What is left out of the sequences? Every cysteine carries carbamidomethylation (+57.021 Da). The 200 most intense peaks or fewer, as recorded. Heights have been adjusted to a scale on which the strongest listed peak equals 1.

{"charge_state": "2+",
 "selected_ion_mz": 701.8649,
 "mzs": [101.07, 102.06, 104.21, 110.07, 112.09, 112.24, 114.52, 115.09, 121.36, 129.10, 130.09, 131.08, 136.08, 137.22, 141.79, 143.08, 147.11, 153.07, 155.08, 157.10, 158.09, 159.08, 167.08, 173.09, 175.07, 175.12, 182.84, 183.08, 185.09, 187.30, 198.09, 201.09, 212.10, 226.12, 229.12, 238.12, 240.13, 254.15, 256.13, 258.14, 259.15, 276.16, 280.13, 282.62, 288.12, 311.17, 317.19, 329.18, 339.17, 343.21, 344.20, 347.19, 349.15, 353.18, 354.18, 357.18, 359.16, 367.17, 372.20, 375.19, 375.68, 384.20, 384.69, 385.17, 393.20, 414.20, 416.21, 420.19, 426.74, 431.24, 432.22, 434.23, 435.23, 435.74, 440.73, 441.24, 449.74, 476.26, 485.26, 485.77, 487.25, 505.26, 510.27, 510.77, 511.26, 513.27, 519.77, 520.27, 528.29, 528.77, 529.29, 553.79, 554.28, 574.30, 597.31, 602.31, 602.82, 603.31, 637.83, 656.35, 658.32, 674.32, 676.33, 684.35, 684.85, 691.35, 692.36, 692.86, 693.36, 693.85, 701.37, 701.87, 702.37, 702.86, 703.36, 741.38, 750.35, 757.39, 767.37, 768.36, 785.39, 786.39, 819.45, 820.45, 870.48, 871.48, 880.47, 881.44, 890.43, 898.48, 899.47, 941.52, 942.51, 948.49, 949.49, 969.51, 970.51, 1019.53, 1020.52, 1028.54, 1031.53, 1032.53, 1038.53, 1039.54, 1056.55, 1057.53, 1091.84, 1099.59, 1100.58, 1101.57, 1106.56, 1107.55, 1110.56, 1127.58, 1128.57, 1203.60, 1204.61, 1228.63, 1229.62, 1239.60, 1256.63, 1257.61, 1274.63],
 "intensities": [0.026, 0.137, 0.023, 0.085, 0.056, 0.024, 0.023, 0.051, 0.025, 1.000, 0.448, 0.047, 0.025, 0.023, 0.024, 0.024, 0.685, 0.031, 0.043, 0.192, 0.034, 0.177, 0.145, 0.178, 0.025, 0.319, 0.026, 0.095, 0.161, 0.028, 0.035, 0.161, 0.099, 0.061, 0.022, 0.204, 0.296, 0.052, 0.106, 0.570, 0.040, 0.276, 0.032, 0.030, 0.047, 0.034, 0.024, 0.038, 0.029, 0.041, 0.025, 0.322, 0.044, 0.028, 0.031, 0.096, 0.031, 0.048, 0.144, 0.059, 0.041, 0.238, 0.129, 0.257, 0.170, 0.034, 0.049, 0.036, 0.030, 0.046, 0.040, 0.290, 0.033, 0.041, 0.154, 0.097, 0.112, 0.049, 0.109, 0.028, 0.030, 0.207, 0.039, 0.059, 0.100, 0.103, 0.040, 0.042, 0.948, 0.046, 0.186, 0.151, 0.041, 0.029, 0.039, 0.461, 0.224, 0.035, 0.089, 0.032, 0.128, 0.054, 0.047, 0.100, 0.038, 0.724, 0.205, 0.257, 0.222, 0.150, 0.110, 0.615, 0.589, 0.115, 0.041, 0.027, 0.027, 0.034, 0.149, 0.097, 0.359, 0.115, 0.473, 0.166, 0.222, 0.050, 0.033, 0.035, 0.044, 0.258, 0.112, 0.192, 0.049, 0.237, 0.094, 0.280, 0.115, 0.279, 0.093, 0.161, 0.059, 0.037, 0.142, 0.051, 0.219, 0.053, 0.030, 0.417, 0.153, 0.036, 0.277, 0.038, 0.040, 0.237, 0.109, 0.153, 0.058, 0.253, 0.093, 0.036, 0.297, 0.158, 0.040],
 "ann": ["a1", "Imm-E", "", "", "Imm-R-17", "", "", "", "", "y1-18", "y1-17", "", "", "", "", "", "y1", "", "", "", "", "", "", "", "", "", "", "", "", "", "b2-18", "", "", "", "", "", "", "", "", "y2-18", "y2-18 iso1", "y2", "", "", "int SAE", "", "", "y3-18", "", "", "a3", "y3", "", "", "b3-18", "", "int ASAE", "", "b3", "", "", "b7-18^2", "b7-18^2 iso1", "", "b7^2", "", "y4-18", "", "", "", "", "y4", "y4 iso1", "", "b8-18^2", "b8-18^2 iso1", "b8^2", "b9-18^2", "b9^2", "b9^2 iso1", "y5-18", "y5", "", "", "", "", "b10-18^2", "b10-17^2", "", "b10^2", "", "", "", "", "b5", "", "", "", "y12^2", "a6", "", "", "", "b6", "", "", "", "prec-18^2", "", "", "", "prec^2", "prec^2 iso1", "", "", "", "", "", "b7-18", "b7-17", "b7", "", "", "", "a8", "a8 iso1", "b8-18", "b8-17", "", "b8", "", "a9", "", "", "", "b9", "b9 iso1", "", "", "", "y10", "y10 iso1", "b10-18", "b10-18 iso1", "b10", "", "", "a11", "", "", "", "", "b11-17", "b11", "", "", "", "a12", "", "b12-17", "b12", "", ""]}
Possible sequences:
  QSRPQSTIASAEK (99%)
Chemical formula: C57H99N19O22; Theoretical neutral mass: 1401.7212 Da; Error: -4.2 ppm; Share of listed intensity explained: 50%; Observed mass: 1401.715 Da; Residues the ladder does not order: S2-R3, P4-Q5

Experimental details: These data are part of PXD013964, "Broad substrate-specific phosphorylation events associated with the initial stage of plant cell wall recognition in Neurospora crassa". Sample species: Neurospora crassa. Recorded for this sample: strain: FGSC 2489; genotype: wild type; medium: Vogel's salts, pre-grown on 2% sucrose; treatment: cellobiose; dose: 0.5%; time: 2 minute. Digestion protease: trypsin. The mass spectrometer used for acquisition was Q Exactive.